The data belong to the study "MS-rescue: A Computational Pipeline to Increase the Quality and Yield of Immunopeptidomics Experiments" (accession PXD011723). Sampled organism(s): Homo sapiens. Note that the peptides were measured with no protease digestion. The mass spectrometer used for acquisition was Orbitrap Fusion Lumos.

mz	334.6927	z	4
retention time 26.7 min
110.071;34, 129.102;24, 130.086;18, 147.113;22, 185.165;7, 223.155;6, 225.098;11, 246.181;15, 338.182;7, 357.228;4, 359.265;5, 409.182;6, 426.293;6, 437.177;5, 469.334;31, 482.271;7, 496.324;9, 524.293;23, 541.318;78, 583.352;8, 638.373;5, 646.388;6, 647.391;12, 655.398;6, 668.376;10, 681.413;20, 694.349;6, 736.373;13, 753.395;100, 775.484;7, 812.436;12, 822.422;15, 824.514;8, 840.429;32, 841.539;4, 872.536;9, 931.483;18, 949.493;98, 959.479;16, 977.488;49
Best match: RLRDPDSHIVK [99%]
Formula: C57H98N20O17
Monoisotopic mass: 1334.7419 Da
Mass error: -0.1 ppm
Bond coverage: 8 of 10
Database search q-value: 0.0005
Source protein: KIF-binding protein (KIFBP, Q96EK5)
Position in protein: 494-504
Taxon: Homo sapiens
Peak annotations: y1 = 147.113; y2 = 246.181; y3 = 359.265; y4 = 496.324; y5 = 583.352; b3 = 426.293; b4 = 541.318; b5 = 638.373; b6 = 753.395; b7 = 840.429; b8 = 977.488; y1-H2O = 129.102; y1-NH3 = 130.086; b4-NH3 = 524.293; b6-NH3 = 736.373; b7-H2O = 822.422; b8-H2O = 959.479; a7 = 812.436; a8 = 949.493; precursor²⁺ = 668.376; int. SH = 225.098; int. SHI = 338.182; int. PDSH = 437.177; int. LRDP = 482.271; imm(H) = 110.071